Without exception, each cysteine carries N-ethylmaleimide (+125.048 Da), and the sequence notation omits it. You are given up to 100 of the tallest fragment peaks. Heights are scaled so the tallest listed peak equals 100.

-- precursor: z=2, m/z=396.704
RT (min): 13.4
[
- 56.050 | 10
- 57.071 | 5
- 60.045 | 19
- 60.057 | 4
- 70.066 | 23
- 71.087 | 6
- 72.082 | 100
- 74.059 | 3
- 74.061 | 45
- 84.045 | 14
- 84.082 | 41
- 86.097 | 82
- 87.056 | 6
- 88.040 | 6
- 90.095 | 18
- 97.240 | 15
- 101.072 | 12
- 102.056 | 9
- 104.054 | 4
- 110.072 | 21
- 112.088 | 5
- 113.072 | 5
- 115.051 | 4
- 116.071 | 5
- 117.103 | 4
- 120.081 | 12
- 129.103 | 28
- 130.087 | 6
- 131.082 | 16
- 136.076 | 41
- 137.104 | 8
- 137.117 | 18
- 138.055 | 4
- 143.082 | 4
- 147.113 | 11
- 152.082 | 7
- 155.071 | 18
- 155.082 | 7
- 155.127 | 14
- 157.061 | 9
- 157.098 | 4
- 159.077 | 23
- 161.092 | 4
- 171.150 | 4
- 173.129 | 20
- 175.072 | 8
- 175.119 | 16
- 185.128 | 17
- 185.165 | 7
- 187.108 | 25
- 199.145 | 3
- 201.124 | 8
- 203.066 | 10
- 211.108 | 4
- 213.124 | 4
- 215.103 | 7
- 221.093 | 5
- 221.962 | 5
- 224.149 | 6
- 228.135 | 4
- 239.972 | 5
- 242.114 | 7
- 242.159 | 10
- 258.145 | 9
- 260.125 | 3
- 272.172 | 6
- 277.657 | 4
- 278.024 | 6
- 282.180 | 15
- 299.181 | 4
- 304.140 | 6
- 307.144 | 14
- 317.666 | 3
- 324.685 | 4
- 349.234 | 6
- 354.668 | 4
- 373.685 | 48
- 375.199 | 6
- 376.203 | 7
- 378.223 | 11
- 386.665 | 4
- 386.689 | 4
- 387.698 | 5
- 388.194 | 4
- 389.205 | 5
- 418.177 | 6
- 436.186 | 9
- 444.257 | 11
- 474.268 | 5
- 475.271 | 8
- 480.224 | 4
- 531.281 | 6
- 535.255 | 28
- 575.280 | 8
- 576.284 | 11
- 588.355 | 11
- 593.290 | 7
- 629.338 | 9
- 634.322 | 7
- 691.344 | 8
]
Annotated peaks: y1 (175.119), y2 (272.172), y4 (444.257), y6 (629.338), b2 (221.093), y5-H2O^2 (277.657), p-H2O^2 (387.698), p-NH3^2 (388.194), P immonium (70.066), T immonium (74.061), Q-NH3 immonium (84.045), Q immonium (101.072), R-NH3 immonium (112.088), Y immonium (136.076)
Match: YGQTAPR
Conf.: 90%
PTMs: none; Calculated mass: 791.3926 Da; Share of listed intensity explained: 17%; Bond coverage: 5 of 6

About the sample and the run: Sample from Drosophila melanogaster. Conditions of this sample: strain: S2R+; material: cells; silac mix: Hakai knockdown (heavy) vs lacZ control knockdown (light), forward. Peptides were produced with trypsin as the protease. Instrument: Q Exactive Plus, HCD.